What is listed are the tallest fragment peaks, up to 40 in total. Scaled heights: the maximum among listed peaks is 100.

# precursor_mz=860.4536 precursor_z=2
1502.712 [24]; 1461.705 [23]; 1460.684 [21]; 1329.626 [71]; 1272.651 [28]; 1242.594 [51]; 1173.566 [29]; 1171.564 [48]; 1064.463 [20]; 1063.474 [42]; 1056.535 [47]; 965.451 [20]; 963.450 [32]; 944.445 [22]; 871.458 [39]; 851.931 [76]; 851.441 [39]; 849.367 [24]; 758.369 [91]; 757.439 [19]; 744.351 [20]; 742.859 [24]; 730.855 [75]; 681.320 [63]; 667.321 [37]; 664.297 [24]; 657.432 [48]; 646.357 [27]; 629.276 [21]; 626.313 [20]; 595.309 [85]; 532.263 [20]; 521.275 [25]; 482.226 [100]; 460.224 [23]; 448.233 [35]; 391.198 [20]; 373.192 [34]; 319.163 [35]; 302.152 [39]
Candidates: {"PSEVTDRYDLGQVIK": "60%"}
Neutral mass: 1718.893 Da
Fragment matches: {"y6+": 657.432, "b6+": 629.276, "b9+": 1063.474, "b12++": 681.320, "b13+": 1460.684, "b13++": 730.855, "y10-NH3++": 595.309, "precursor-H2O++": 851.441, "precursor-NH3++": 851.931}

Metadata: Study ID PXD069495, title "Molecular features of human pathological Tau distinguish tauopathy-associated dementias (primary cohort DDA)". Sample origin: Homo sapiens. Recorded for this sample: material: cerebral cortex; clinical group: Alzheimer disease; extract: sarkosyl-insoluble fraction. Digested with trypsin. Measured on timsTOF Pro.